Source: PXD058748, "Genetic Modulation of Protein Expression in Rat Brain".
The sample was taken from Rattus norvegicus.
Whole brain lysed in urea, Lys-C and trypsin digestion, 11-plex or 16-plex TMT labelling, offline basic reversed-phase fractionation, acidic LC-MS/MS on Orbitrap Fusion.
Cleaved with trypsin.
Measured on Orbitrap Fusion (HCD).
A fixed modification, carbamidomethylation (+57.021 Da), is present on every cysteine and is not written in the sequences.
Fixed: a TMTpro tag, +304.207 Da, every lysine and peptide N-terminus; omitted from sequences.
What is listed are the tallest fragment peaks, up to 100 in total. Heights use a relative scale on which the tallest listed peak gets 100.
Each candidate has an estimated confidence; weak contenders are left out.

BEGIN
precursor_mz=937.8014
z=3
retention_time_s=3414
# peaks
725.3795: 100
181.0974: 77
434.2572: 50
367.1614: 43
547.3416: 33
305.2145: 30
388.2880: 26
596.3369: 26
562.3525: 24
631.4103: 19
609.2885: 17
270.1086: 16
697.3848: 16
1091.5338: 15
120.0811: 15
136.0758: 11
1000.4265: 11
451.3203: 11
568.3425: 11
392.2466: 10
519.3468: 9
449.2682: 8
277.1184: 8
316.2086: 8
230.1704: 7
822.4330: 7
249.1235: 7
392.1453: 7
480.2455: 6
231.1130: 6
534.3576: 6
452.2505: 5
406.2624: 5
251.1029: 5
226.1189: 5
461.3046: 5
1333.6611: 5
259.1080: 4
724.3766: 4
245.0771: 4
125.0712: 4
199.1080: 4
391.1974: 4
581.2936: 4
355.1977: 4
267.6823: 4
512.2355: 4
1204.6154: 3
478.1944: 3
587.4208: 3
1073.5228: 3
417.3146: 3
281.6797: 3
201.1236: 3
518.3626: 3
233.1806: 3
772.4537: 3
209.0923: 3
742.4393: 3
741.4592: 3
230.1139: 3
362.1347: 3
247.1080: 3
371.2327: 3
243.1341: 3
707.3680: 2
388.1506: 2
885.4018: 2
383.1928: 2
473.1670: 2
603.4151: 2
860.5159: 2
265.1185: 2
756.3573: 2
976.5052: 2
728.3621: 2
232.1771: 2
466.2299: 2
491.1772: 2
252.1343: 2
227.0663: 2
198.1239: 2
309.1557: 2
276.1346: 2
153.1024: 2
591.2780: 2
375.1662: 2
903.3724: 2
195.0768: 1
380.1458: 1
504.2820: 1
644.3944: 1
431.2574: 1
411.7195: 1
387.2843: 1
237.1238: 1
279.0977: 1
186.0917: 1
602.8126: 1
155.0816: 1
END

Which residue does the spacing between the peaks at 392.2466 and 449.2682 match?
The peaks are 57.0216 apart, matching glycine (G) with residue mass 57.0215.

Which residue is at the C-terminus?
That is lysine (K).

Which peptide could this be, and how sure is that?
  SGFEPPGDIEFEDYTQPM[Oxidation]K, 90%

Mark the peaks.
- 725.38: b4
- 367.16: internal-PPGD
- 305.21: cleaved tag
- 596.34: b3
- 631.41: y3-CH4SO
- 609.29: internal-PPGDIE
- 270.11: internal-PGD
- 697.38: a4
- 1091.53: b8
- 120.08: imm(F)
- 136.08: imm(Y)
- 451.32: y1
- 568.34: a3
- 392.25: b1
- 449.27: b2
- 822.43: b5
- 392.15: internal-FED
- 480.25: internal-PPGDI
- 534.36: y2-CH4SO
- 1333.66: b10
- 512.24: internal-PGDIE
- 1204.62: b9
- 1073.52: b8-H2O
- 362.13: internal-DYT-H2O
- 707.37: b4-H2O
- 383.19: internal-PGDI
- 860.52: y5-CH4SO
- 976.51: b7
- 252.13: internal-PPG
- 380.15: internal-DYT
- 431.26: b2-H2O

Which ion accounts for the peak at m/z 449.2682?
The peak at m/z 449.2682 is b2: the first 2 residues (SG), charge 1+.

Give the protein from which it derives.
Formin-binding protein 1 (Fnbp1, Q8R511), residues 274 to 292.

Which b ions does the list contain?
b1, b2, b3, b4, b5, b7, b8, b9 and b10.